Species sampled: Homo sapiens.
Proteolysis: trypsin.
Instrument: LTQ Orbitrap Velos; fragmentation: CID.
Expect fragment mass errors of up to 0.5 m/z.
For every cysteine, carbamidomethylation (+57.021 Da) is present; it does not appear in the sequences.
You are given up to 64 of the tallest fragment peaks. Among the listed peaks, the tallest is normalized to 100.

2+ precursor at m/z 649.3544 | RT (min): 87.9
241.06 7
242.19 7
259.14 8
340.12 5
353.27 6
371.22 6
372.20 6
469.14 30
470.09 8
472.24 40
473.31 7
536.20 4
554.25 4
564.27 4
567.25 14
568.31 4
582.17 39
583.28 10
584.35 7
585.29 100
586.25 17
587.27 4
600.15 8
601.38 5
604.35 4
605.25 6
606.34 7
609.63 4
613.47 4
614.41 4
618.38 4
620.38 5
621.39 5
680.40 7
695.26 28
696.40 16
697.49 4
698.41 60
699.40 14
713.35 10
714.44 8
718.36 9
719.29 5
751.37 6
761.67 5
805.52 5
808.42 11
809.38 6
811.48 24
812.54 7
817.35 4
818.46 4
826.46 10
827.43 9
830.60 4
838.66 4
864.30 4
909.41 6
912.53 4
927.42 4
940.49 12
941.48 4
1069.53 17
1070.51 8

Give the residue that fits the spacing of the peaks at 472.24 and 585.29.
The gap comes to 113.05. The residue that fits is leucine or isoleucine (L/I), residue mass 113.08.

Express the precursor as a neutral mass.
1296.694 Da, which is the difference m/z − 1.00728 multiplied by 2.

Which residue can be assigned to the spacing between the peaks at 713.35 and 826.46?
Gap 113.11: leucine or isoleucine (L/I), residue mass 113.08.

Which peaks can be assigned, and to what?
340.12 = b3-H2O; 353.27 = y3-H2O; 371.22 = y3; 469.14 = b4-H2O; 470.09 = b4-H2O 13C; 472.24 = y4; 473.31 = y4 13C; 567.25 = y5-H2O; 582.17 = b5-H2O; 583.28 = b5-H2O 13C; 585.29 = y5; 586.25 = y5 13C; 600.15 = b5; 680.40 = y6-H2O; 695.26 = b6-H2O; 696.40 = b6-H2O 13C; 698.41 = y6; 699.40 = y6 13C; 713.35 = b6; 808.42 = b7-H2O; 809.38 = b7-H2O 13C; 811.48 = y7; 812.54 = y7 13C; 826.46 = b7; 909.41 = b8-H2O; 927.42 = b8; 940.49 = y8; 941.48 = y8 13C; 1069.53 = y9; 1070.51 = y9 13C

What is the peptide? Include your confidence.
EVEELILTESK[Label:13C(6)15N(2)] (near certain, 99%)

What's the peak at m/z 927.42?
m/z 927.42 is assigned as b8, that is, the first 8 residues (EVEELILT), charge 1+.